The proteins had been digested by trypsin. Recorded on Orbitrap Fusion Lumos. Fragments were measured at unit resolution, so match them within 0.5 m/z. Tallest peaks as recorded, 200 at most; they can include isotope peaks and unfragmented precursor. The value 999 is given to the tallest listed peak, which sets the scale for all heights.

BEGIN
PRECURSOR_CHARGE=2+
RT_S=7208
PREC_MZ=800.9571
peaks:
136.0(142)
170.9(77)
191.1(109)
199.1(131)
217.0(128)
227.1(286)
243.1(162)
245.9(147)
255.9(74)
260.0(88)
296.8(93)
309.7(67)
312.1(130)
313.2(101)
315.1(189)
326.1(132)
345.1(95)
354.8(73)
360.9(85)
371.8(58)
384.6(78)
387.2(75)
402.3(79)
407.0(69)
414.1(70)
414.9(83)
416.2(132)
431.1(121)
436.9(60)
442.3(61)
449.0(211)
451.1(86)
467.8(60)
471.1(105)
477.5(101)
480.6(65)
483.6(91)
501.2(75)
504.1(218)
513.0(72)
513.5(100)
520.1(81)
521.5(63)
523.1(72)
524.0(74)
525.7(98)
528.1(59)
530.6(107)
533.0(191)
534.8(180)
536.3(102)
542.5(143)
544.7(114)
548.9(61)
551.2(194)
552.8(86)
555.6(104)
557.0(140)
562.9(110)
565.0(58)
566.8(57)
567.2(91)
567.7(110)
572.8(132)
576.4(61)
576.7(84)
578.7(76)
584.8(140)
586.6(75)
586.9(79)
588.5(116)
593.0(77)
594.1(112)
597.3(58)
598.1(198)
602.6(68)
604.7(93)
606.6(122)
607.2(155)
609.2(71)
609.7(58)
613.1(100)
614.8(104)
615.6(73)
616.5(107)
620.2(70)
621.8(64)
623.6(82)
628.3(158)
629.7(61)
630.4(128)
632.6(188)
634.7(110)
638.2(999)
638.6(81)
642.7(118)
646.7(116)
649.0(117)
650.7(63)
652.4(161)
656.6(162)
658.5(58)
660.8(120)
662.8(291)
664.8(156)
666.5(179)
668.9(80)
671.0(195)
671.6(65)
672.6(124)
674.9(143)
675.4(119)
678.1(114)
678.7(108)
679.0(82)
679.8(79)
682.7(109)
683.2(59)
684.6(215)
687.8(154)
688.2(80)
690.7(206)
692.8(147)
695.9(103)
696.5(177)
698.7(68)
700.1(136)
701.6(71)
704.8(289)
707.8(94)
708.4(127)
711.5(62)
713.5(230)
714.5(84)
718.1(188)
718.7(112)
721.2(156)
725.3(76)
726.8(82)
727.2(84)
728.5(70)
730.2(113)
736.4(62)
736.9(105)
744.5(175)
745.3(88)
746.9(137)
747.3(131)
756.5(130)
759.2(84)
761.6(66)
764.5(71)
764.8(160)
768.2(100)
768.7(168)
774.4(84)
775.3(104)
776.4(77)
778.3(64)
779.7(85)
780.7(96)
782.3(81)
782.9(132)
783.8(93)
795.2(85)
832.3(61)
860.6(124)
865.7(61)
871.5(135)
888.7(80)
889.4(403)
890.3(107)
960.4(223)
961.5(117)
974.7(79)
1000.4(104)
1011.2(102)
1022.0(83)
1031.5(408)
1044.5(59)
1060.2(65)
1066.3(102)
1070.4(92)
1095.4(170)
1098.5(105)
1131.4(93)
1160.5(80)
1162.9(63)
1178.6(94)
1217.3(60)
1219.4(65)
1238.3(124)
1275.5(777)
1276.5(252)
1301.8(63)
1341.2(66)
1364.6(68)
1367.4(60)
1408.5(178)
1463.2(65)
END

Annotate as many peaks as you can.
775.3 → y7
832.3 → y8
889.4 → y9
960.4 → y10
1031.5 → y11
1178.6 → y12
1275.5 → y13
638.2 → y13++
744.5 → y15++
227.1 → b2
326.1 → b3
1160.5 → y12-H2O
199.1 → a2
890.3 → y9 isotope
961.5 → y10 isotope
1276.5 → y13 isotope

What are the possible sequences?
1. LIVPFAAGGTTDIVAR [firm, 99%]

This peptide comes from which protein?
Probable extra-cytoplasmic solute receptor (H16_A1360, Q0KBX3), residues 43 to 58; it is shared, with other genes numbering 1.

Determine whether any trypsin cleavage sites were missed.
None.

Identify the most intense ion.
The annotation at m/z 638.2 is y13++, which stands for the last 13 residues (PFAAGGTTDIVAR), charge 2+.

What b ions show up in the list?
b2 and b3.